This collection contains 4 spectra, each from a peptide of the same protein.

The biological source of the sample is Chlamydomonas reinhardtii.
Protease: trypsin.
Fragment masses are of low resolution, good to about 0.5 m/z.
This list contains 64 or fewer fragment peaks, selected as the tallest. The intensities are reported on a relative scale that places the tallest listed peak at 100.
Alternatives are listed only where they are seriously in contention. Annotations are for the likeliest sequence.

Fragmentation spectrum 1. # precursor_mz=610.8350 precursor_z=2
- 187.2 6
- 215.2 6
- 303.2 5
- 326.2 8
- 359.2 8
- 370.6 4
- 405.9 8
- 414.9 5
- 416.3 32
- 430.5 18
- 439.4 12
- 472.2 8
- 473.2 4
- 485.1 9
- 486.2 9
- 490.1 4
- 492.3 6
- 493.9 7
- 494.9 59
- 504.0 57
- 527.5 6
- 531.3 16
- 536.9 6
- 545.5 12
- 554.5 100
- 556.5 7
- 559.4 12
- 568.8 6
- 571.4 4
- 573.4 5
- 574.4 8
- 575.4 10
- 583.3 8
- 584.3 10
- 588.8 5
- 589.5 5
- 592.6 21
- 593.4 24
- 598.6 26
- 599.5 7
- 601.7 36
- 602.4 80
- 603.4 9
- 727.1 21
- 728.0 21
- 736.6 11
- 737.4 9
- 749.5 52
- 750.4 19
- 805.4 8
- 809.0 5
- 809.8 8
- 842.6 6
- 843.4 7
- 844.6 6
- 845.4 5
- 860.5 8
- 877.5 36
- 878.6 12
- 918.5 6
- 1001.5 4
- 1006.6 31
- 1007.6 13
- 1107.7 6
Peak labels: 303.2 is y2, 416.3 is y3, 531.3 is y4, 602.4 is y5, 749.5 is y6, 877.5 is y7, 439.4 is y7++, 1006.6 is y8, 504.0 is y8++, 1107.7 is y9, 554.5 is y9++, 215.2 is b2, 472.2 is b4, 805.4 is b7, 918.5 is b8, 860.5 is y7-NH3, 430.5 is y7-H2O++, 494.9 is y8-H2O++, 545.5 is y9-H2O++, 326.2 is b3-H2O, 187.2 is a2, 601.7 is parent-H2O++, 603.4 is y5 isotope, 750.4 is y6 isotope, 878.6 is y7 isotope, 1007.6 is y8 isotope
Peptide matches:
1. ITEQFADLKR | 99%

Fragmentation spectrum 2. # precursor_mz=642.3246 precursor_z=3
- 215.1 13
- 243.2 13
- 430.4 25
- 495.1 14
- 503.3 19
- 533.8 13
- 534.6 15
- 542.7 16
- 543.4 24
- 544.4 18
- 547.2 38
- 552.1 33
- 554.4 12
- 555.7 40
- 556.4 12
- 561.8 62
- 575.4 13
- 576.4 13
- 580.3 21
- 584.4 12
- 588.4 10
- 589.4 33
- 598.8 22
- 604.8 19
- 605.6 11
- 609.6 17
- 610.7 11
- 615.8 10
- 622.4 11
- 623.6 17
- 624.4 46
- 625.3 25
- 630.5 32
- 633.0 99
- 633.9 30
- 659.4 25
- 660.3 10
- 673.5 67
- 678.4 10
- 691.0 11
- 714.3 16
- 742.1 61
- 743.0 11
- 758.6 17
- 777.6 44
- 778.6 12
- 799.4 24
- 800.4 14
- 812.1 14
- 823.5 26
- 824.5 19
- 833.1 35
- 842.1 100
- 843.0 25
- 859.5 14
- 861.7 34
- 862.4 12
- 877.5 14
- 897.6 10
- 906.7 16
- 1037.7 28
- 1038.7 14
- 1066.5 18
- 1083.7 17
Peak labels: 659.4 is y6, 758.6 is y7, 859.5 is y8, 552.1 is y10++, 609.6 is y11++, 673.5 is y13++, 742.1 is y14++, 777.6 is y15++, 842.1 is y16++, 561.8 is y16+++, 906.7 is y17++, 243.2 is b2, 580.3 is b5, 823.5 is b8, 1066.5 is b10, 533.8 is b10++, 584.4 is b11++, 812.1 is b15++, 861.7 is b16++, 215.1 is a2, 430.4 is y8++ or y12+++, 660.3 is y6 isotope
Peptide matches:
1. LEEAHGADQDTVDKIVGK | 99%

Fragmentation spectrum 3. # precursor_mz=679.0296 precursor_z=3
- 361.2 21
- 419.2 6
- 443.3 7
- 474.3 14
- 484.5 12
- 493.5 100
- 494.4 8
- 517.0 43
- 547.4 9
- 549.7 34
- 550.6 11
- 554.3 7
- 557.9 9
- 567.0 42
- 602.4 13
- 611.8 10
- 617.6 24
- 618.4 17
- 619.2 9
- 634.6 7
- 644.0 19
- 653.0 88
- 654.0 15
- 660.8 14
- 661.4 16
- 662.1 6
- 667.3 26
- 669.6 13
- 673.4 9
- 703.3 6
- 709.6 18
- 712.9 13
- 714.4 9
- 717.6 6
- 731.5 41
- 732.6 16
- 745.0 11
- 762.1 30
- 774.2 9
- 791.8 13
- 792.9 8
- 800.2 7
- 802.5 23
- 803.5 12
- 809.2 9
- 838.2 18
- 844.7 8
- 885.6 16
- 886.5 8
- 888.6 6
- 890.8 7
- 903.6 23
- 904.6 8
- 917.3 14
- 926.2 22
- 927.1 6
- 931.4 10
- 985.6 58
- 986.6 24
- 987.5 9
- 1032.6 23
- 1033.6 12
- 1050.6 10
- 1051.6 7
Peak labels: 361.2 is y2, 474.3 is y3, 602.4 is y4, 673.4 is y5, 888.6 is y7, 985.6 is y8, 493.5 is y8++, 567.0 is y9++, 617.6 is y10++, 653.0 is y11++, 709.6 is y12++, 745.0 is y13++, 809.2 is y14++, 844.7 is y15++, 926.2 is y16++, 419.2 is b4, 547.4 is b5, 731.5 is b7, 802.5 is b8, 903.6 is b9, 1050.6 is b10, 717.6 is b14++, 838.2 is b16++, 885.6 is b9-H2O, 443.3 is b9-H2O++, 1032.6 is b10-H2O, 517.0 is b10-H2O++, 732.6 is b7 isotope, 803.5 is b8 isotope, 886.5 is b9-H2O isotope, 904.6 is b9 isotope, 986.6 is y8 isotope, 1033.6 is b10-H2O isotope, 1051.6 is b10 isotope
Peptide matches:
1. ALYAQALATFPSQAQIWR | 99%

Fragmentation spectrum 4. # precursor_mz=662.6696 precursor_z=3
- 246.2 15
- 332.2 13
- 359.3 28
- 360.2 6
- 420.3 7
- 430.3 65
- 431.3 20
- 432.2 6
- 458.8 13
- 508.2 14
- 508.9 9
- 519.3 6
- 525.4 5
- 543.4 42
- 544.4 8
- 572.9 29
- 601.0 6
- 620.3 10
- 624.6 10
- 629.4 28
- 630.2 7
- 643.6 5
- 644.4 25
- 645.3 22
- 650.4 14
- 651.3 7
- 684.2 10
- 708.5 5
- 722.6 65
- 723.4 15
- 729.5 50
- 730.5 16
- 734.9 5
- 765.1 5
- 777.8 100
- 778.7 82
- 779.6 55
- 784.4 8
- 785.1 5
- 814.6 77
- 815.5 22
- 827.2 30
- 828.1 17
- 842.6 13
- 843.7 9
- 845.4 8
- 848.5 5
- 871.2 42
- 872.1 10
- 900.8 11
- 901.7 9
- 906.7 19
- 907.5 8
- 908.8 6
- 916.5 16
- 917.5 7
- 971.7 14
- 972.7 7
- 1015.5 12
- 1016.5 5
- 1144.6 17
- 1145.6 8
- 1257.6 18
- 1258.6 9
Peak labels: 246.2 is y2, 359.3 is y3, 430.3 is y4, 543.4 is y5, 729.5 is y6, 842.6 is y7, 971.7 is y8, 684.2 is y12++, 845.4 is b7, 916.5 is b8, 458.8 is b8++, 1015.5 is b9, 508.2 is b9++, 1144.6 is b10, 572.9 is b10++, 1257.6 is b11, 629.4 is b11++, 722.6 is b12++, 814.6 is b14++, 871.2 is b15++, 906.7 is b16++, 525.4 is y5-H2O, 620.3 is b5 or b11-H2O++, 360.2 is y3 isotope, 431.3 is y4 isotope, 544.4 is y5 isotope, 730.5 is y6 isotope, 843.7 is y7 isotope, 917.5 is b8 isotope, 972.7 is y8 isotope, 1016.5 is b9 isotope, 1145.6 is b10 isotope, 1258.6 is b11 isotope
Peptide matches:
1. AVEC[Carbamidomethyl]C[Carbamidomethyl]PQAVELWLALAR | 99%

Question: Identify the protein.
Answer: PRP1 splicing factor N-terminal domain-containing protein (CHLRE_14g633650v5, A0A2K3CYX5).

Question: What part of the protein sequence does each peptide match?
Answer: ITEQFADLKR (141-150), AVECCPQAVELWLALAR (423-439), LEEAHGADQDTVDKIVGK (470-487), ALYAQALATFPSQAQIWR (561-578).

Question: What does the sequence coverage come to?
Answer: 63 of 948 residues, which is 7%.